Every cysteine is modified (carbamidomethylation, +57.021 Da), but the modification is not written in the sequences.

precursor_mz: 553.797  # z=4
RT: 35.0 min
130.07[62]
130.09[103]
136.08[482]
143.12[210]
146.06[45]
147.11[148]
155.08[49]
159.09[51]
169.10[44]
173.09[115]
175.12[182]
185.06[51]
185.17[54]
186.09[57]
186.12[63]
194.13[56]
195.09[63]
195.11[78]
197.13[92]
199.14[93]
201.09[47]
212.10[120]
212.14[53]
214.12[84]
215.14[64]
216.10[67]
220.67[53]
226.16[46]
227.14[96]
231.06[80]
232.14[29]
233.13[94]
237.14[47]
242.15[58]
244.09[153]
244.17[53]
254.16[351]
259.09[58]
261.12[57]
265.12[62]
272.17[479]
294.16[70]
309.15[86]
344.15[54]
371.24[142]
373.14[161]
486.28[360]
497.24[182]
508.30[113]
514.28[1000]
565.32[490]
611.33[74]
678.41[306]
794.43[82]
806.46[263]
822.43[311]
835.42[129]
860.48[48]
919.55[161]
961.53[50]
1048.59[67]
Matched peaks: 136.08 -> immonium Y, 175.12 -> y1, 186.12 -> y3++, 195.09 -> int. GH, 195.11 -> int. PP, 197.13 -> int. VP, 212.10 -> int. PN, 214.12 -> int. NV, 216.10 -> int. NE-CO, 233.13 -> int. PY-CO, 237.14 -> b2-NH3, 242.15 -> int. IQ, 244.09 -> int. NE, 254.16 -> b2, 259.09 -> int. EE, 261.12 -> int. PY, 272.17 -> y2, 294.16 -> int. GHV, 309.15 -> int. PPN, 371.24 -> y3, 373.14 -> int. NEE, 486.28 -> a4, 508.30 -> y4, 514.28 -> b4, 565.32 -> y5, 611.33 -> b5, 678.41 -> y6, 794.43 -> a7, 806.46 -> y7, 822.43 -> b7, 919.55 -> y8, 1048.59 -> y9
Best candidate: PRPYPPNVNEEIQIGHVPR (very high)
Modifications: none
Elemental formula: C99H154N30O28
Monoisotopic mass: 2211.1549 Da
Bonds covered: 13 of 18
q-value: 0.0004
Taxon: Equus caballus
Precursor neutral mass: 2211.159 Da

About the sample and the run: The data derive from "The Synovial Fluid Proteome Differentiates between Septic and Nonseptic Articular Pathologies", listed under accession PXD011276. Source organism: Equus caballus. The sample: material: synovial fluid; health: osteoarthritis; extract: ProteoMiner low-abundance protein enrichment, on-bead tryptic digest. Proteins were digested with trypsin. Note that the instrument was Q Exactive.